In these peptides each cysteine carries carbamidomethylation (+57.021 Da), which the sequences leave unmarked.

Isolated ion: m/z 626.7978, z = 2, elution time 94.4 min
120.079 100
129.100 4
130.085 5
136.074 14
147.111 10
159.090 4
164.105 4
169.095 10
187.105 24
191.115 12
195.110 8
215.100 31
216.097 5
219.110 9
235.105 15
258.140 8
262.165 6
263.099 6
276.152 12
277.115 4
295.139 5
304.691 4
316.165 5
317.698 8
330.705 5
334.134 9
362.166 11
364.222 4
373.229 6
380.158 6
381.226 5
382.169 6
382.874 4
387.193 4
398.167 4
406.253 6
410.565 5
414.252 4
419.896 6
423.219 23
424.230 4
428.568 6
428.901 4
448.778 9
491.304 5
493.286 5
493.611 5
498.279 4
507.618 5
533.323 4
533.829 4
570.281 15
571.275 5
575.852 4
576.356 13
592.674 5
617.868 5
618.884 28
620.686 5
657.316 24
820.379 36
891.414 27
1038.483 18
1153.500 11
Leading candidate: VDFAYSFFEK, 99%
Elemental formula: C62H81N11O17; Error: -0.1 ppm; Share of listed intensity explained: 67%; Cleavages seen: 9 of 9; Order taken from the database: none
Peaks accounted for:
  120.079 immonium F
  129.100 y1-H2O
  130.085 y1-NH3
  136.074 immonium Y
  147.111 y1
  187.105 a2
  191.115 internal-FA-CO
  215.100 b2
  219.110 internal-FA
  235.105 internal-AY
  258.140 y2-H2O
  263.099 internal-DF
  276.152 y2
  277.115 internal-FE
  295.139 internal-FF
  334.134 internal-DFA
  362.166 b3
  380.158 internal-YSF-H2O
  382.169 internal-FAY
  398.167 internal-YSF
  423.219 y3
  570.281 y4
  657.316 y5
  820.379 y6
  891.414 y7
  1038.483 y8
  1153.500 y9

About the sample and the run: Recorded for this sample: organism: Nicotiana benthamiana. The digestion used trypsin. Instrument used: Orbitrap Exploris 480. Fragmentation used: HCD.